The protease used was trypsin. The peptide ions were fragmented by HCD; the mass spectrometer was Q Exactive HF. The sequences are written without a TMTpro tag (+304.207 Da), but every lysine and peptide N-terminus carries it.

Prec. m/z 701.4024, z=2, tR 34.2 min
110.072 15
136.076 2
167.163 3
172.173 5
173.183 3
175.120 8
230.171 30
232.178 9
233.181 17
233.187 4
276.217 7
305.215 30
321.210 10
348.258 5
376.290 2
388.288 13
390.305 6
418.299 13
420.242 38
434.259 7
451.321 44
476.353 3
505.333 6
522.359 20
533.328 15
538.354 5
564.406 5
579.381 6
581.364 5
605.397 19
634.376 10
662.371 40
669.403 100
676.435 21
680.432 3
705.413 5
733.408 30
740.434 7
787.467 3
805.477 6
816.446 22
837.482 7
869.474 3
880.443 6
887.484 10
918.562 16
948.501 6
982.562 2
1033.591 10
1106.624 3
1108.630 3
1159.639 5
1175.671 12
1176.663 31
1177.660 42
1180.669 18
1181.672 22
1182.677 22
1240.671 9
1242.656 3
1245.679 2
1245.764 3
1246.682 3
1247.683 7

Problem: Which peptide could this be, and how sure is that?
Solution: DLEAM[+15.9949]AK - 0.99

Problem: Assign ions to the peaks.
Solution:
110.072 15 unknown
136.076 2 unknown
167.163 3 unknown
172.173 5 unknown
173.183 3 unknown
175.120 8 unknown
230.171 30 unknown
232.178 9 unknown
233.181 17 unknown
233.187 4 unknown
276.217 7 unknown
305.215 30 cleaved tag
321.210 10 unknown
348.258 5 unknown
376.290 2 unknown
388.288 13 unknown
390.305 6 unknown
418.299 13 unknown
420.242 38 b1+
434.259 7 unknown
451.321 44 y1+
476.353 3 unknown
505.333 6 a2+
522.359 20 y2+
533.328 15 b2+
538.354 5 unknown
564.406 5 unknown
579.381 6 unknown
581.364 5 unknown
605.397 19 y3-CH4SO+
634.376 10 a3+
662.371 40 b3+
669.403 100 parent-CH4SO++
676.435 21 y4-CH4SO+
680.432 3 unknown
705.413 5 a4+
733.408 30 b4+
740.434 7 y4+
787.467 3 unknown
805.477 6 y5-CH4SO+
816.446 22 b5-CH4SO+
837.482 7 unknown
869.474 3 y5+
880.443 6 b5+
887.484 10 b6-CH4SO+
918.562 16 y6-CH4SO+
948.501 6 unknown
982.562 2 y6+
1033.591 10 unknown
1106.624 3 unknown
1108.630 3 unknown
1159.639 5 unknown
1175.671 12 unknown
1176.663 31 unknown
1177.660 42 unknown
1180.669 18 unknown
1181.672 22 unknown
1182.677 22 unknown
1240.671 9 unknown
1242.656 3 unknown
1245.679 2 unknown
1245.764 3 unknown
1246.682 3 unknown
1247.683 7 unknown

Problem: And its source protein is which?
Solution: Surfeit locus protein 1 (Surf1, P09925), residues 237 to 243.

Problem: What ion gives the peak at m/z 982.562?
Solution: The peak at m/z 982.562 comes from y6+, that is, the last 6 residues (LEAMAK), charge 1+.

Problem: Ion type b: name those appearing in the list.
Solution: b1, b2, b3, b4 and b5.

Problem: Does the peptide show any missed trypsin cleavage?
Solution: Missed cleavages: none.